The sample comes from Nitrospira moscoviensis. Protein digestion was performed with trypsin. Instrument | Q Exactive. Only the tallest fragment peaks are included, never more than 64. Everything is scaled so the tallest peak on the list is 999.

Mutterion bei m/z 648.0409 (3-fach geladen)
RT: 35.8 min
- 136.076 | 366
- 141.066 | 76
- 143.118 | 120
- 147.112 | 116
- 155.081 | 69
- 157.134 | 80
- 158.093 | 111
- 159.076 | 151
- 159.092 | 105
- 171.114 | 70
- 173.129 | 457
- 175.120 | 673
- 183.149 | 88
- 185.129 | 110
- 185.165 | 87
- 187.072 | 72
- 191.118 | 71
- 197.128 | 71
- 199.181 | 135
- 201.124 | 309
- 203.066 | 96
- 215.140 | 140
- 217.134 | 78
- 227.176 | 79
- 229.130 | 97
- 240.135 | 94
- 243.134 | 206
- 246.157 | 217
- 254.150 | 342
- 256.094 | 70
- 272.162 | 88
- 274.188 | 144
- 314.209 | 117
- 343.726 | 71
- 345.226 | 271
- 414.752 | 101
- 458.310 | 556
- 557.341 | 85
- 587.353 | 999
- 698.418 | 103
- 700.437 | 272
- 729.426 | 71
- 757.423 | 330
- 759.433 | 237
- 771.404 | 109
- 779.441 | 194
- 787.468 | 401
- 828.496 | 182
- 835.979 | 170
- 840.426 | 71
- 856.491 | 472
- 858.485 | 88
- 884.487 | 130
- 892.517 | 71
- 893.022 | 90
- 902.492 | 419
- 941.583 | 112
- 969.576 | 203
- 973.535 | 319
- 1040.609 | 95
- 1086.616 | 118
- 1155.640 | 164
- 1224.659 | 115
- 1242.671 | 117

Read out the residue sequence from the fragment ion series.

The neutral mass is 1941.101 Da for the 3+ precursor at m/z 648.0409.

For the y series, read from the C-terminus and start from water plus a proton (19.018):
y1 175.120: +156.102 = R
y2 246.157: +71.037 = A
y3 345.226: +99.069 = V
y4 458.310: +113.084 = L/I
y5 587.353: +129.043 = E
y6 700.437: +113.084 = L/I
y7 787.468: +87.031 = S
y8 902.492: +115.024 = D
y9 973.535: +71.043 = A
y10 1086.616: +113.081 = L/I
Last y ion to MH+: 855.49 = a gap, left open

b series read N-terminus first; origin at a proton (1.007):
b2 159.076: +158.069 = possibly A + S, or G + T (order not shown)
b3 272.162: +113.086 = L/I
b(n) 757.423: +485.261 = a gap, left open
b(n) 856.491: +99.068 = V
b(n) 969.576: +113.085 = L/I
b(n) 1040.609: +71.033 = A
b(n) 1155.640: +115.031 = D
b(n) 1242.671: +87.031 = S

These steps get as far as <158.069>L<485.261>VLADSLELVAR, leaving the gaps open. L stands for leucine or isoleucine, which have the same mass.

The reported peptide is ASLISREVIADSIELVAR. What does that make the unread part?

- AS: calculated 158.069, observed 158.069
- ISRE: calculated 485.260, observed 485.261
Calculated mass 1941.089 Da; observed 1941.101 Da.

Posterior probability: 0.99
Assignments: 175.120 is y(1) | 246.157 is y(2) | 345.226 is y(3) | 458.310 is y(4) | 587.353 is y(5) | 700.437 is y(6) | 787.468 is y(7) | 902.492 is y(8) | 973.535 is y(9) | 1086.616 is y(10) | 779.441 is y(14)^2 | 835.979 is y(15)^2 | 892.517 is y(16)^2 | 159.076 is b(2) | 272.162 is b(3) | 757.423 is b(7) | 856.491 is b(8) | 969.576 is b(9) | 1040.609 is b(10) | 1155.640 is b(11) | 1242.671 is b(12) | 158.093 is y(1)-NH3 | 229.130 is y(2)-NH3 | 141.066 is b(2)-H2O | 254.150 is b(3)-H2O | 1224.659 is b(12)-H2O | 729.426 is a(7) | 828.496 is a(8) | 941.583 is a(9) | 143.118 is int(VA-CO) | 157.134 is int(IA-CO) | 171.114 is int(VA) | 173.129 is int(SL-CO) | 185.129 is int(IA) | 187.072 is int(AD) | 199.181 is int(LI-CO) | 201.124 is int(SL) | 203.066 is int(DS) | 215.140 is int(IE-CO) | 227.176 is int(LI) | 243.134 is int(IE) | 314.209 is int(SLI) | 893.022 is y(16)^2 13C